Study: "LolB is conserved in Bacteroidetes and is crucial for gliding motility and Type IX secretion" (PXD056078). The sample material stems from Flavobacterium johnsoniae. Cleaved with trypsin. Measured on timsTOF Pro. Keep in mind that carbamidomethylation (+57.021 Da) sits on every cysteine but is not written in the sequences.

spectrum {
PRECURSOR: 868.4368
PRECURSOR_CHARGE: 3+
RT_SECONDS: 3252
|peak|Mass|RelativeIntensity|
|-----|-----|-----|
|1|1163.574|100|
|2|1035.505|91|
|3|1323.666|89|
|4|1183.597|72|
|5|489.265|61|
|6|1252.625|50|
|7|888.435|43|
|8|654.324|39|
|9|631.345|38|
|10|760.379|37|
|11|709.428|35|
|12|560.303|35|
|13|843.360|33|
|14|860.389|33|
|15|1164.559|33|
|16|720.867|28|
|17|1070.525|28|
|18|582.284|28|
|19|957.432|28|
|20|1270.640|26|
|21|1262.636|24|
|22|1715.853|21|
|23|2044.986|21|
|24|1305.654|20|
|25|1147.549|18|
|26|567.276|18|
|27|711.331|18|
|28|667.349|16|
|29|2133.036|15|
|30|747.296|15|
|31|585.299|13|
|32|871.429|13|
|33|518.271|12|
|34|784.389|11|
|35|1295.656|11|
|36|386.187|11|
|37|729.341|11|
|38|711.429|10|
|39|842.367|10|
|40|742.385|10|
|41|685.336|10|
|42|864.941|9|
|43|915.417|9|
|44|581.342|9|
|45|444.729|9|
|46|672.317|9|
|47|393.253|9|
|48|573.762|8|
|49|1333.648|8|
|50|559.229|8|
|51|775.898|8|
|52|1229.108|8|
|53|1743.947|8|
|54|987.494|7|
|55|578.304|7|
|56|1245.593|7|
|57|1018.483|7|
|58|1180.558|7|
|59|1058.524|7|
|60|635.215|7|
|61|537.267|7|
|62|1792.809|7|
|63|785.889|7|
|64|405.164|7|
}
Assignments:
444.729  y8++
489.265  y4
560.303  y5
567.276  b5-H2O
582.284  y10++
585.299  b5
631.345  y6
667.349  y12++
672.317  b6
711.331  b7-H2O
729.341  b7
742.385  y7-H2O
760.379  y7
842.367  b8-H2O
843.360  b8-NH3
860.389  b8
871.429  y8-NH3
888.435  y8
957.432  b9
1018.483  y9-NH3
1035.505  y9
1058.524  y20-NH3++
1070.525  b10
1163.574  y10
1183.597  b11
1229.108  y23-NH3++
1245.593  y11-NH3
1252.625  b12-H2O
1262.636  y11
1270.640  b12
1323.666  b13-H2O
1715.853  b16
1743.947  y16
2133.036  y20
Hits:
  ELIDNSGMPILSAVQFQEAADQVK, 99%
Mods: none
Calculated mass: 2602.2949 Da
Error: -2.4 ppm
Explained intensity: 72%
Protein: Succinate--CoA ligase [ADP-forming] subunit beta (sucC, A5FHX8)
Species: Flavobacterium johnsoniae
Observed mass: 2602.289 Da
Order not fixed by the main ion series: E1-D4, D21-K24